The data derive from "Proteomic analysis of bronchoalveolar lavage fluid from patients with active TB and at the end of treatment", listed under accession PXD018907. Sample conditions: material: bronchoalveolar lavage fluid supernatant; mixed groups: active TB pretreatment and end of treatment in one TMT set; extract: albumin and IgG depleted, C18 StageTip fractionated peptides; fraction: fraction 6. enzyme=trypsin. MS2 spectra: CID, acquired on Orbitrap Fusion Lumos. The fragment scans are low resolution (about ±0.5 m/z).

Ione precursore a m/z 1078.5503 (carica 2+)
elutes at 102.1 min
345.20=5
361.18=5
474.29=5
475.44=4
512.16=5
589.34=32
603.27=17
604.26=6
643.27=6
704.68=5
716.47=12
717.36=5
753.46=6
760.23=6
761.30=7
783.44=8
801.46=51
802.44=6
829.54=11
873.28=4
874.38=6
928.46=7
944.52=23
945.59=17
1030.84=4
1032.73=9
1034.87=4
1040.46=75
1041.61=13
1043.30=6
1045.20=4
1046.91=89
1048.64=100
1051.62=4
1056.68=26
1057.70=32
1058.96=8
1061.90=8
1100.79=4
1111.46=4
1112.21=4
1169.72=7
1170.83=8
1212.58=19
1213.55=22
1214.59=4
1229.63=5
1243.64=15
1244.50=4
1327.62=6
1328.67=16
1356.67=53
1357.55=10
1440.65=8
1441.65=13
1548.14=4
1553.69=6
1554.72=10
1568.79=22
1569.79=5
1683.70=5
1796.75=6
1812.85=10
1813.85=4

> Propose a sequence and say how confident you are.
[TMT6plex]-MLEILDTAGTEQFTAMR (confident, 99%)

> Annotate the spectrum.
361.18 = b1, 474.29 = b2, 603.27 = b3, 604.26 = b3 iso1, 716.47 = b4, 717.36 = b4 iso1, 753.46 = y6, 801.46 = a5, 829.54 = b5, 944.52 = b6, 945.59 = b6 iso1, 1040.46 = y9, 1041.61 = y9 iso1, 1111.46 = y10, 1212.58 = y11, 1327.62 = y12, 1440.65 = y13, 1553.69 = y14

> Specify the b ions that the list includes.
b1, b2, b3, b4, b5 and b6.